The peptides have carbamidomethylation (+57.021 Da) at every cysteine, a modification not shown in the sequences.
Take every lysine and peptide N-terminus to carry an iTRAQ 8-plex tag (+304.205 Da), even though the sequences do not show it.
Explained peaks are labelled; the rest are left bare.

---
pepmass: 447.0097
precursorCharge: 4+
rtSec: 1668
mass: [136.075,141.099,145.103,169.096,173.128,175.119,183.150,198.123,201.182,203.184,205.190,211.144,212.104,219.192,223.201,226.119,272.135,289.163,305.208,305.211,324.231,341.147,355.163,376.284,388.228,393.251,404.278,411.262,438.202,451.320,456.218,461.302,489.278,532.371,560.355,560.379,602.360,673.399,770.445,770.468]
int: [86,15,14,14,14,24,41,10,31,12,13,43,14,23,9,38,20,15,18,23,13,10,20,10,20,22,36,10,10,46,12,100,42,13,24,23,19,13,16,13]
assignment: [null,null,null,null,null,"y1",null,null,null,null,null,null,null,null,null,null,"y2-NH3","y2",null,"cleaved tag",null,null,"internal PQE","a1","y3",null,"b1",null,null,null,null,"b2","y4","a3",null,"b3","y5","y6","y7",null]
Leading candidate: VGVPQETPALTVNR
Certainty: 99%
Modified residues: only the fixed ones
Molecular formula: C71[13C]7H133N22[15N]O24
Calculated mass: 1784.0099 Da
Mass error: -0.1 ppm
Matched intensity: 41%
Bonds covered: 10 of 13
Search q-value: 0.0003
From protein: Acetyl-CoA acyltransferase 2 (ACAA2, A0ABI7Y556)
Protein positions: 77-90
Organism: Felis catus
Neutral mass: 1784.010 Da

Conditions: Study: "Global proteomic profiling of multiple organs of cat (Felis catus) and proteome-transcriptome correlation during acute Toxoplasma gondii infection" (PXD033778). The sample was taken from Felis catus. Sample conditions: time: 7 days post-infection. Proteins were proteolysed with trypsin. Run on TripleTOF 5600.